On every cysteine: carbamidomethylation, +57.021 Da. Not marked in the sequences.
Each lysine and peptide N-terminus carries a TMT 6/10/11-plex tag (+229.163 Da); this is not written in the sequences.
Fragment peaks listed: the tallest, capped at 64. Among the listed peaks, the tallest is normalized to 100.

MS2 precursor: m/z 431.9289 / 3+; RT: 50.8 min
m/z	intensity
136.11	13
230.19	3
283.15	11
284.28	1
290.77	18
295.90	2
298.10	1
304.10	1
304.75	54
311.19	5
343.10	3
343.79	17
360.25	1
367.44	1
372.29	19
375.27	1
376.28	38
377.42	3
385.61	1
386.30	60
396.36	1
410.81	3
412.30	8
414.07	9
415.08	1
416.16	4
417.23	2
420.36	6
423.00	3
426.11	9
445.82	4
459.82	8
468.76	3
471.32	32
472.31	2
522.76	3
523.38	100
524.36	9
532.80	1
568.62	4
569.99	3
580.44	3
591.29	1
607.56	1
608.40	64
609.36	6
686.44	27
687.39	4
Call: AGLHYFK [confident, 99%]
PTMs: only the fixed ones; Precursor error: +0.1 ppm; Intensity explained: 79%; Source protein: Protein FAM135A (FAM135A, Q9P2D6); Residues whose order the peaks leave open: A1-G2
Peak identities:
136.11 imm(Y)
304.75 b4²⁺
343.79 y3²⁺
376.28 y1
377.42 y1+i
386.30 b5²⁺
412.30 y4²⁺
426.11 p-H2O³⁺
459.82 b6²⁺
468.76 y5²⁺
471.32 b3
472.31 b3+i
523.38 y2
524.36 y2+i
608.40 b4
609.36 b4+i
686.44 y3
687.39 y3+i

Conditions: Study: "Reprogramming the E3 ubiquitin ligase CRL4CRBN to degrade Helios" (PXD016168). The sample analysed here came from Homo sapiens. The sample: run type: fraction series; strain: Jurkat; material: cells; health: T-cell acute lymphoblastic leukemia cell line; time: 4 hours; tmt channels: vehicle (DMSO) x3, ALV1 1 µM, ALV2 1 µM; fraction: 9. Protein digestion was performed with trypsin. Note that the data were acquired on Orbitrap Fusion Lumos with CID fragmentation. Low-resolution MS/MS; allow 0.5 m/z on fragment masses.